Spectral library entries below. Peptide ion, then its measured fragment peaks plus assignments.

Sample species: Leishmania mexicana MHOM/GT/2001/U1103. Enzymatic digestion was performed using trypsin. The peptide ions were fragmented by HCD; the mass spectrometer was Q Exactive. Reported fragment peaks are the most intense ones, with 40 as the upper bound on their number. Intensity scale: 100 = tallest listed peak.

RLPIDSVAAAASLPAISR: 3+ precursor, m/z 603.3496
212.103;6.2
245.124;6.1 [y_2-NH3]
262.151;6.3 [y_2]
270.192;5.8 [b_2]
272.165;8.6 [y_5 2+]
282.181;11.5 [internal LPA]
332.692;6.3 [b_6-H2O 2+]
351.203;4.6
369.219;4.8
375.236;5.7 [y_3]
382.227;10.6 [b_7-H2O 2+]
391.232;10.6 [b_7 2+]
426.750;21.0 [b_8 2+]
446.273;9.3 [y_4]
462.270;6.1 [b_9 2+]
472.324;6.8
480.329;7.3 [b_4]
499.299;6.9
526.298;15.5 [y_5-NH3]
543.324;100.0 [y_5]
595.356;44.1 [b_5]
646.367;7.0
656.409;15.7 [y_6]
664.377;36.0 [b_6-H2O]
682.388;58.9 [b_6]
743.441;51.4 [y_7]
753.461;17.0 [a_7]
781.456;40.1 [b_7]
814.478;36.1 [y_8]
824.497;14.3 [a_8]
852.493;42.0 [b_8]
860.461;26.5
885.514;25.2 [y_9]
895.536;12.4 [a_9]
923.530;26.0 [b_9]
956.552;16.2 [y_10]
966.571;5.7 [a_10]
994.571;9.1 [b_10]
1027.590;7.7 [y_11]
1134.629;14.4 [b_12-H2O]
Match probability: 99%